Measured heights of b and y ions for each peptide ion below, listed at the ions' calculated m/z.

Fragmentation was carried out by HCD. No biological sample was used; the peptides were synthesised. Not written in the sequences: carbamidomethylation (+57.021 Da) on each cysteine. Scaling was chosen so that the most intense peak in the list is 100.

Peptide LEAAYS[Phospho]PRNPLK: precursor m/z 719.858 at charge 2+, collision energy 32
(147.113,32) <y1>
(243.134,100) <b2>
(260.197,4) <y2>
(314.171,64) <b3>
(357.250,19) <y3>
(385.208,13) <b4>
(471.293,5) <y4>
(563.276,4) <y9 2+>
(598.795,5) <y10 2+>
(627.394,4) <y5>
(724.446,69) <y6>
(891.445,6) <y7>
(968.424,4) <b8>
(1054.508,6) <y8>
(1125.545,6) <y9>
(1196.582,14) <y10>

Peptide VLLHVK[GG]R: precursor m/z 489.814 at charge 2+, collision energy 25
(175.119,10) <y1>
(213.160,42) <b2>
(326.244,7) <b3>
(327.196,55) <y4 2+>
(383.738,100) <y5 2+>
(417.257,54) <y2>
(440.280,39) <y6 2+>
(463.303,9) <b4>
(516.325,36) <y3>
(562.371,10) <b5>
(653.384,61) <y4>
(766.468,57) <y5>

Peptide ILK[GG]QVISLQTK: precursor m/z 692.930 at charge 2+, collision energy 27
(147.113,10) <y1>
(227.175,9) <b2>
(248.160,12) <y2>
(376.219,12) <y3>
(469.313,32) <b3>
(489.303,9) <y4>
(576.335,49) <y5>
(579.846,100) <y9 2+>
(597.372,9) <b4>
(636.388,50) <y10 2+>
(689.419,39) <y6>
(696.440,14) <b5>
(788.488,39) <y7>
(809.524,18) <b6>
(896.556,6) <b7>
(916.546,62) <y8>
(1009.640,5) <b8>
(1137.699,7) <b9>
(1158.684,25) <y9>

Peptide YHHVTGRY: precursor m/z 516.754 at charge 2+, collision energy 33
(182.081,1) <y1>
(301.130,64) <b2>
(338.182,1) <y2>
(366.693,27) <y6 2+>
(395.204,3) <y3>
(426.217,1) <b7 2+>
(435.222,32) <y7 2+>
(438.188,11) <b3>
(496.251,19) <y4>
(537.257,1) <b4>
(595.320,36) <y5>
(732.379,100) <y6>
(869.438,2) <y7>

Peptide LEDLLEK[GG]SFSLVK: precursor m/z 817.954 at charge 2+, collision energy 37
(147.113,22) <y1>
(243.134,37) <b2>
(246.181,17) <y2>
(358.161,100) <b3>
(446.297,16) <y4>
(471.245,17) <b4>
(593.366,12) <y5>
(680.398,28) <y6>
(922.536,24) <y7>
(1051.578,33) <y8>
(1164.662,27) <y9>
(1392.773,11) <y11>

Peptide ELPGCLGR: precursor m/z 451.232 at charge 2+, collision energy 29
(175.119,4) <y1>
(232.140,3) <y2>
(243.134,5) <b2>
(330.168,100) <y6 2+>
(345.224,5) <y3>
(505.255,10) <y4>
(562.277,34) <y5>
(659.329,66) <y6>

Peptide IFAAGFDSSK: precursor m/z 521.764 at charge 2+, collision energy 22
(261.160,75) <b2>
(321.177,2) <y3>
(332.197,24) <b3>
(391.688,3) <y8 2+>
(403.234,8) <b4>
(436.204,2) <y4>
(460.255,1) <b5>
(465.222,10) <y9 2+>
(583.272,3) <y5>
(640.294,22) <y6>
(711.331,24) <y7>
(782.368,100) <y8>
(929.436,16) <y9>

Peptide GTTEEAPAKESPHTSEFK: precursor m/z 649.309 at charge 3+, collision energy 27
(147.113,8) <y1>
(159.076,15) <b2>
(294.181,35) <y2>
(389.167,4) <b4>
(423.211,12) <y7 2+>
(466.727,8) <y8 2+>
(510.256,4) <y4>
(518.209,4) <b5>
(589.246,8) <b6>
(595.296,8) <y10 2+>
(611.304,8) <y5>
(630.815,4) <y11 2+>
(679.341,100) <y12 2+>
(714.859,62) <y13 2+>
(748.362,4) <y6>
(779.381,58) <y14 2+>
(826.874,23) <b16 2+>
(843.902,42) <y15 2+>
(845.415,15) <y7>
(885.431,4) <b9>
(894.426,54) <y16 2+>
(900.408,4) <b17 2+>
(932.447,8) <y8>
(1014.474,4) <b10>
(1061.490,8) <y9>
(1101.506,4) <b11>

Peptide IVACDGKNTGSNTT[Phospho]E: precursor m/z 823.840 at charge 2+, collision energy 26
(213.160,100) <b2>
(284.197,40) <b3>
(329.074,10) <y2>
(430.122,16) <y3>
(444.228,13) <b4>
(544.165,20) <y4>
(559.254,24) <b5>
(609.283,15) <b12 2+>
(631.197,13) <y5>
(682.245,12) <y12 2+>
(688.219,19) <y6>
(717.764,54) <y13 2+>
(789.266,13) <y7>
(858.414,15) <b8>
(903.309,10) <y8>
(959.461,32) <b9>
(1016.483,18) <b10>
(1088.426,37) <y10>
(1103.515,27) <b11>
(1203.453,32) <y11>
(1217.558,39) <b12>
(1363.483,32) <y12>
(1434.520,85) <y13>

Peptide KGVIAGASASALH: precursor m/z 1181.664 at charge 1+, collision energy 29
(156.077,6) <y1>
(269.161,3) <y2>
(285.192,2) <b3>
(398.276,4) <b4>
(427.230,3) <y4>
(469.313,6) <b5>
(498.267,4) <y5>
(526.335,3) <b6>
(585.299,14) <y6>
(597.372,13) <b7>
(656.336,4) <y7>
(684.404,10) <b8>
(713.358,16) <y8>
(755.441,21) <b9>
(784.395,14) <y9>
(842.473,17) <b10>
(897.479,7) <y10>
(913.510,46) <b11>
(1026.594,100) <b12>
(1053.569,13) <y12>

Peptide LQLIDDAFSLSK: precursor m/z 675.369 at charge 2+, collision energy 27
(147.113,1) <y1>
(234.145,6) <y2>
(242.150,100) <b2>
(347.229,3) <y3>
(355.234,35) <b3>
(434.261,8) <y4>
(468.318,3) <b4>
(554.798,1) <y10 2+>
(581.329,5) <y5>
(618.827,4) <y11 2+>
(652.366,7) <y6>
(767.393,10) <y7>
(882.420,44) <y8>
(995.504,48) <y9>
(1108.589,95) <y10>

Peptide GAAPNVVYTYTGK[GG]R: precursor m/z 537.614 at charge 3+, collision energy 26
(129.066,32) <b2>
(175.119,3) <y1>
(200.103,23) <b3>
(288.167,11) <y4 2+>
(369.698,5) <y5 2+>
(417.257,1) <y2>
(420.222,5) <y6 2+>
(474.278,31) <y3>
(501.754,7) <y7 2+>
(510.267,10) <b6>
(551.288,3) <y8 2+>
(575.326,48) <y4>
(600.822,2) <y9 2+>
(609.336,6) <b7>
(657.844,4) <y10 2+>
(706.370,100) <y11 2+>
(738.389,27) <y5>
(741.889,25) <y12 2+>
(772.399,3) <b8>
(839.437,30) <y6>
(873.446,4) <b9>
(1002.500,44) <y7>
(1101.569,19) <y8>
(1200.637,6) <y9>
(1314.680,2) <y10>